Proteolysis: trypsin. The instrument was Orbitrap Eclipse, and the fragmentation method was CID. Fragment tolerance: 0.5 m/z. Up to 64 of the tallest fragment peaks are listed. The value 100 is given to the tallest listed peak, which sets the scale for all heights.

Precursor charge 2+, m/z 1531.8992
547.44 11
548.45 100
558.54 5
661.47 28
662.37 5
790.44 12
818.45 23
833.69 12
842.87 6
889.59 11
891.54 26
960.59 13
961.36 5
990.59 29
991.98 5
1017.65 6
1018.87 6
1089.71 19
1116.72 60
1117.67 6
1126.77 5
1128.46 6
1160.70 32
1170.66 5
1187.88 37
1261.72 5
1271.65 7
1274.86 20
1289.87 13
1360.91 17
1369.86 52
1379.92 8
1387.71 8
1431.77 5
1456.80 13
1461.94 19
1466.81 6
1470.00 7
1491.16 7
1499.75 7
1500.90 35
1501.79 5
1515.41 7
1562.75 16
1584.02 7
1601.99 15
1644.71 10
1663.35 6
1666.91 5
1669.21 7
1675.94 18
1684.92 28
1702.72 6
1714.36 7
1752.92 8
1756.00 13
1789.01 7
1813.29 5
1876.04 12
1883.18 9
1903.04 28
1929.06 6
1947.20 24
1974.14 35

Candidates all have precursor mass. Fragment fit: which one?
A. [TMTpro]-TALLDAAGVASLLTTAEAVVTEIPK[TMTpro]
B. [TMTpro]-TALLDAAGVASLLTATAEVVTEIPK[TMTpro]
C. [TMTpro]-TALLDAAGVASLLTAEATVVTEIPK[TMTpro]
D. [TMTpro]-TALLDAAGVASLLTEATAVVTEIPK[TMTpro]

A = [TMTpro]-TALLDAAGVASLLTTAEAVVTEIPK[TMTpro]. Matching the b and y ions to the spectrum gives 28 for A, 24 for B, 24 for C and 26 for D.

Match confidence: 0.99
Annotated peaks:
548.45	y2
661.47	y3
662.37	y3 13C
790.44	y4
818.45	b5
889.59	b6
891.54	y5
960.59	b7
990.59	y6
1017.65	b8
1089.71	y7
1116.72	b9
1117.67	b9 13C
1160.70	y8
1170.66	b10-NH3
1187.88	b10
1271.65	y9-H2O
1274.86	b11
1289.87	y9
1360.91	y10
1369.86	b12-H2O
1387.71	b12
1461.94	y11
1500.90	b13
1501.79	b13 13C
1562.75	y12
1584.02	b14-H2O
1601.99	b14
1675.94	y13
1684.92	b15-H2O
1756.00	b16-H2O
1789.01	y14
1876.04	y15
1903.04	b17
1929.06	y16-H2O
1947.20	y16
1974.14	b18